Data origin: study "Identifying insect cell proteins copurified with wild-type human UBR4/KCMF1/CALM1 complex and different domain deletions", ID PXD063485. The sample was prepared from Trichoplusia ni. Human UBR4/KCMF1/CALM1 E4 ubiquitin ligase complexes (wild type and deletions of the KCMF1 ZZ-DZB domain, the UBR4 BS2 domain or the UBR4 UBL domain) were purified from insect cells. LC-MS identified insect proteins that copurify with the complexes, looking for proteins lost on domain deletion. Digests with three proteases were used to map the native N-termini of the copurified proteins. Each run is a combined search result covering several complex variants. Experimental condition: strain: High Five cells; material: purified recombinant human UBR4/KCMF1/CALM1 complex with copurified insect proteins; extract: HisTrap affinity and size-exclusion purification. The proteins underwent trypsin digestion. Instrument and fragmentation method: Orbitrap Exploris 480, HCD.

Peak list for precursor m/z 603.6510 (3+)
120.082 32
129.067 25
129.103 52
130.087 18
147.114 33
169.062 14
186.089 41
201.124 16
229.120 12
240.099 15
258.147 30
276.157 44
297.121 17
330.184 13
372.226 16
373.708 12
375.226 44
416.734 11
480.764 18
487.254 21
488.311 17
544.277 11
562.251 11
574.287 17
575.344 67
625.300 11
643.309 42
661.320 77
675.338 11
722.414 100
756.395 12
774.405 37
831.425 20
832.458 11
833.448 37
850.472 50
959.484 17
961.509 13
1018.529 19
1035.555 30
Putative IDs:
1. SGKVDSSLGQQFSIVEK - 99%
Mods: none
Intensity explained: 88%
Backbone bonds with an ion: 13 of 16
Order taken from the database: S1-V4
Fragment annotation:
m/z 120.082: F immonium
m/z 129.103: y1-H2O
m/z 130.087: y1-NH3
m/z 147.114: y1
m/z 186.089: internal-GQ
m/z 201.124: internal-SL
m/z 229.120: internal-VE
m/z 258.147: y2-H2O
m/z 276.157: y2
m/z 372.226: b4
m/z 375.226: y3
m/z 416.734: y7-H2O 2+
m/z 480.764: y8-H2O 2+
m/z 487.254: b5
m/z 488.311: y4
m/z 544.277: b11 2+
m/z 574.287: b6
m/z 575.344: y5
m/z 643.309: b7-H2O
m/z 661.320: b7
m/z 722.414: y6
m/z 756.395: b8-H2O
m/z 774.405: b8
m/z 831.425: b9
m/z 832.458: y7-H2O
m/z 833.448: y7-NH3
m/z 850.472: y7
m/z 959.484: b10
m/z 961.509: y8-NH3
m/z 1018.529: y9-NH3
m/z 1035.555: y9